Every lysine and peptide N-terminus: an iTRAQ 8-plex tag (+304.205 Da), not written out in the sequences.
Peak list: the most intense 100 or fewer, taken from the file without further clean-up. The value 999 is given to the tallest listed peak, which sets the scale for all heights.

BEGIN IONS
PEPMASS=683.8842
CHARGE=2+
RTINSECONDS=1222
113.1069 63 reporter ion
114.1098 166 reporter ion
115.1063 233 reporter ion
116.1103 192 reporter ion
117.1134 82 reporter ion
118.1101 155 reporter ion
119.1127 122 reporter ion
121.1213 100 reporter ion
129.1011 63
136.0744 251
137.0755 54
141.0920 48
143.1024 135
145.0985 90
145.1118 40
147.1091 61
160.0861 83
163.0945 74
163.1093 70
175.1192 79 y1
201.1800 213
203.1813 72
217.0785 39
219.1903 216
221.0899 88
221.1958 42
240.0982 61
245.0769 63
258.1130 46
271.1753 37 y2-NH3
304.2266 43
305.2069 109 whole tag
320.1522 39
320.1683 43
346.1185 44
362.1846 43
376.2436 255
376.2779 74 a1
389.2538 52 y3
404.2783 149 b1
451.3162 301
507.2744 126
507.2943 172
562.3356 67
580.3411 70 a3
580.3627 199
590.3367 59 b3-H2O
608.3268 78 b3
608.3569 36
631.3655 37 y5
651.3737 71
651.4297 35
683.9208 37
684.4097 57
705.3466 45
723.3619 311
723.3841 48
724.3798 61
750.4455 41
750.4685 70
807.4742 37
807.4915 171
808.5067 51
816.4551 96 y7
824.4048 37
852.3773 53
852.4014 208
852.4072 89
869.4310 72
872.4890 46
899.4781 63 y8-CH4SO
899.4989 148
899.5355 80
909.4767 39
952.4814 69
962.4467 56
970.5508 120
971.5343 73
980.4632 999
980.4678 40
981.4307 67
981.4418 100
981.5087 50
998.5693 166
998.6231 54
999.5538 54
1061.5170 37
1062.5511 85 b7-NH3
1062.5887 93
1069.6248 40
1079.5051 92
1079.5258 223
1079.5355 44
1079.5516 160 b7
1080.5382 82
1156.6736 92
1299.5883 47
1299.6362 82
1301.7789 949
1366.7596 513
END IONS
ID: VM[Oxidation]GQLETLR (prob. 90%)
Calculated mass: 1365.7593 Da
Precursor error: -4.0 ppm
Bond coverage: 7 of 8
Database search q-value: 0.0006
Protein's organism: Thermococcus eurythermalis

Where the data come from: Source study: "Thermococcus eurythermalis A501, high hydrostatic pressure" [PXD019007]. Sample origin: Thermococcus eurythermalis. Conditions of this sample: strain: A501; material: cells; medium: Thermococcales rich medium; genome: CP008887-CP008888. Protein digestion was performed with trypsin. The instrument in this experiment was TripleTOF 5600.